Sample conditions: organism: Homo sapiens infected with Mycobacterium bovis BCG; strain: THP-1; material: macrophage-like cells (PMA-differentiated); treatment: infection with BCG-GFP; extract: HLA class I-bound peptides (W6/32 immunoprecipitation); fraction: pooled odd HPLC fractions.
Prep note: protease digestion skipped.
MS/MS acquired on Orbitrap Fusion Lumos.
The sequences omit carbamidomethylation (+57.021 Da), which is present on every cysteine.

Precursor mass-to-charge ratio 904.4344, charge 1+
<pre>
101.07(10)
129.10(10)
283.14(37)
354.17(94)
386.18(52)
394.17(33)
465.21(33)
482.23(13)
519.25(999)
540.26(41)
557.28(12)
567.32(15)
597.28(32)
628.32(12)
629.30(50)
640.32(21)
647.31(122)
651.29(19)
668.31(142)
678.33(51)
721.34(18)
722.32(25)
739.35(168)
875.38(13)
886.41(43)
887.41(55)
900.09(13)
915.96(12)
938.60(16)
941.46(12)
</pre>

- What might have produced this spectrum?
  WAQPGGAAF, 99%

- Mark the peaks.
  519.25 → y6
647.31 → y7
386.18 → b3
540.26 → b5
597.28 → b6
668.31 → b7
739.35 → b8
651.29 → b7-NH3
721.34 → b8-H2O
722.32 → b8-NH3
640.32 → a7
886.41 → p-H2O
887.41 → p-NH3
283.14 → internal QPG
354.17 → internal AQPG
101.07 → immonium Q

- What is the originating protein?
  Prostacyclin receptor (PTGIR, P43119, Homo sapiens), residues 176 to 184.

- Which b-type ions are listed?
  b3, b5, b6, b7 and b8.

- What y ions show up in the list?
  y6 and y7.

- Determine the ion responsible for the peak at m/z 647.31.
  The ion y7 accounts for m/z 647.31: the last 7 residues (QPGGAAF), charge 1+.